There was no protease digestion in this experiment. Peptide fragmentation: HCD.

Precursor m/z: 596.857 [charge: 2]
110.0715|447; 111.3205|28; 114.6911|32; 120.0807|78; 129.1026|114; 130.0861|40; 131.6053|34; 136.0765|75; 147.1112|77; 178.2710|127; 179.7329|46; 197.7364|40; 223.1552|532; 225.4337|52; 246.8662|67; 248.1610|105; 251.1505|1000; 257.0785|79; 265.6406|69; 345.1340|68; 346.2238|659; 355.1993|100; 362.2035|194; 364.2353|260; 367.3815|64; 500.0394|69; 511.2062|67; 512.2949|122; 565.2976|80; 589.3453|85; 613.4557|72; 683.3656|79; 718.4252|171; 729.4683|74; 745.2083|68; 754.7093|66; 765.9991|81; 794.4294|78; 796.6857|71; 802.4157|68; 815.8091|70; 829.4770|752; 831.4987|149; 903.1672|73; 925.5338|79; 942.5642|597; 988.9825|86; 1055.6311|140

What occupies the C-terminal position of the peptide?
K, that is, lysine.

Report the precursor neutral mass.
In daltons, 1191.699, from (m/z − 1.00728) × 2.

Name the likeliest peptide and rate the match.
HLLPSGIINTK
Probability: 99%

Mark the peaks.
| m/z | ion |
|---|---|
| 110.0715 | Imm-H |
| 129.1026 | y1-H2O |
| 130.0861 | y1-NH3 |
| 147.1112 | y1 |
| 223.1552 | a2 |
| 248.1610 | y2 |
| 251.1505 | b2 |
| 346.2238 | b3-H2O |
| 355.1993 | internal LPSG |
| 362.2035 | y3 |
| 364.2353 | b3 |
| 718.4252 | b7 |
| 829.4770 | y8 |
| 925.5338 | y9-NH3 |
| 942.5642 | y9 |

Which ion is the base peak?
Peak at m/z 251.1505, assigned b2: the first 2 residues (HL), charge 1+.